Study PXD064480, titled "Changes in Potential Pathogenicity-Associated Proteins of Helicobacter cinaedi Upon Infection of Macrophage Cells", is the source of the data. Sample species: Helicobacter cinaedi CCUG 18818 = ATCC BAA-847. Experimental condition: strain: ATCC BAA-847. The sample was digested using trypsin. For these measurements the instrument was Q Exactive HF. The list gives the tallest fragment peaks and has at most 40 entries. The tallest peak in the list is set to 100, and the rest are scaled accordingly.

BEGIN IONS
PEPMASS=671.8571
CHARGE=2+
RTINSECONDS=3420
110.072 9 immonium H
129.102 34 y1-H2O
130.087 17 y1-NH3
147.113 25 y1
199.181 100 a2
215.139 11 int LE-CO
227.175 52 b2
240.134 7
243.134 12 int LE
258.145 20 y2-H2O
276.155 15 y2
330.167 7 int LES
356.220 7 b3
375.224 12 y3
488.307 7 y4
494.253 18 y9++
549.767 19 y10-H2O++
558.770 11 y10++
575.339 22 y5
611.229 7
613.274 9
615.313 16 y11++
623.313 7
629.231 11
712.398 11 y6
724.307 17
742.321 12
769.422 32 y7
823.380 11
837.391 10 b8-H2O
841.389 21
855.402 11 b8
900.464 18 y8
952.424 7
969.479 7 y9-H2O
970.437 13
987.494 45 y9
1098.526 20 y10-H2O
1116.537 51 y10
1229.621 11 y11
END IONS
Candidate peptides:
#1 ILESMGHSIVEK: secure, 99%
Mods: none | Elemental formula: C58H99N15O19S | Monoisotopic mass: 1341.6962 Da | Mass error: +2.5 ppm | Share of listed intensity explained: 84% | Cleavages seen: 11 of 11 | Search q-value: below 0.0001 | Protein match: Glutamyl-tRNA(Gln) amidotransferase subunit A (gatA, A0AAI8MKQ4) | Residues: 257-268 | Precursor neutral mass: 1341.700 Da